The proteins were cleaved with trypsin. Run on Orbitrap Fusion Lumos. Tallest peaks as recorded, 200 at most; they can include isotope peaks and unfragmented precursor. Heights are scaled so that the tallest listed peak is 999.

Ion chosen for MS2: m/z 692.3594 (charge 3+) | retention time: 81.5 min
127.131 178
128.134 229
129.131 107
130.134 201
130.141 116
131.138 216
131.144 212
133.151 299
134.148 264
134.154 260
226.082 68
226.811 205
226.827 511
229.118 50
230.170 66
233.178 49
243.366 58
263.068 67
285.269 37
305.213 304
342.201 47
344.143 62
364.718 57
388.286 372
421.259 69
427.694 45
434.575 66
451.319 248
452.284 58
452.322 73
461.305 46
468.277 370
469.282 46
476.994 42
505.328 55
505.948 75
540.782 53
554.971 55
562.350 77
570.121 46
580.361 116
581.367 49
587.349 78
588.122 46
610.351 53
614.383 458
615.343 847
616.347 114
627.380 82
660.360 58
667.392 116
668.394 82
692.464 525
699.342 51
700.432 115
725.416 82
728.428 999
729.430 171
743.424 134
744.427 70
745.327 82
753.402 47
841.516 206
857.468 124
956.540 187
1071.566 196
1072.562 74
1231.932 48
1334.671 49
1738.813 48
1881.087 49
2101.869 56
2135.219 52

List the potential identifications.
[+304.2071]-YFLLDDM[+15.9949]NEK[+304.2071]Y
Probability: 99%

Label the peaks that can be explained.
127.131 = tag reporter | 128.134 = tag reporter | 129.131 = tag reporter | 130.134 = tag reporter | 130.141 = tag reporter | 131.138 = tag reporter | 131.144 = tag reporter | 133.151 = tag reporter | 134.148 = tag reporter | 134.154 = tag reporter | 229.118 = int. LD | 263.068 = int. DM[+15.9949] | 305.213 = tag ion | 342.201 = int. LLD | 344.143 = int. LDD | 468.277 = b1 | 469.282 = b1 iso1 | 562.350 = int. EK[+304.2071] | 587.349 = a2 | 614.383 = y2 | 615.343 = b2 | 616.347 = b2 iso1 | 700.432 = a3 | 725.416 = y3-H2O | 728.428 = b3 | 729.430 = b3 iso1 | 743.424 = y3 | 744.427 = y3 iso1 | 841.516 = b4 | 857.468 = y4 | 956.540 = b5 | 1071.566 = b6 | 1072.562 = b6 iso1

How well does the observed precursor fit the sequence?
Taking 692.3599 as the calculated m/z, the error equals -0.7 ppm.

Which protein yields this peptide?
HD-hydrolase domain containing protein (Bd3117, Q6MIN6), residues 310 to 320.